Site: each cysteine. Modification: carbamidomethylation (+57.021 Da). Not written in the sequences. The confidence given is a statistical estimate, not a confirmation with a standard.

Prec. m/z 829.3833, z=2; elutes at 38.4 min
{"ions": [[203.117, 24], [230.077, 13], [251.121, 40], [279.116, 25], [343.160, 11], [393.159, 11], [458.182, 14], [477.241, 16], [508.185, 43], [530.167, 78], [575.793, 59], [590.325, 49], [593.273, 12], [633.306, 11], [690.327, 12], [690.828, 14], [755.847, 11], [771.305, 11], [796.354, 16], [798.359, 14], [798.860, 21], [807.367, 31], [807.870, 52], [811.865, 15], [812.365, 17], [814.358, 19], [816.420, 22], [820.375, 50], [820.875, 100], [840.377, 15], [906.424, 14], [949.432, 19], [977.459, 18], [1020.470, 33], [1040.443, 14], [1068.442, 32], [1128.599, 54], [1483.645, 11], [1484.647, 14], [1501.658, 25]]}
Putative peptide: FMNDIAGAPELGSTGR and a sodium ion in place of a proton (+21.982 Da), position not fixed by the fragments (high)
Source protein: NADH-ubiquinone oxidoreductase 78 kDa subunit, mitochondrial (CTHT_0005960, G0RYA1) | Organism: Chaetomium thermophilum | Neutral mass: 1656.752 Da
Matched peaks:
251.121: a2
279.116: b2
393.159: b3
477.241: y5
530.167: b4
590.325: y6
633.306: y13^2
690.327: y14^2
690.828: y14^2+i
755.847: y15^2
771.305: b7
816.420: y8
820.375: parent-18^2
820.875: parent-17^2
1040.443: a10
1068.442: b10
1128.599: y12
1483.645: b15
1484.647: b15+i

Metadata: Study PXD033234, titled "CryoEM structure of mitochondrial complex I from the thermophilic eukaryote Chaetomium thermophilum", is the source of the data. Biological source: Thermochaetoides thermophila. The sample: material: purified mitochondrial complex I. Enzyme used for proteolysis: trypsin. Fragment spectra were generated by HCD and measured on Orbitrap Fusion Lumos.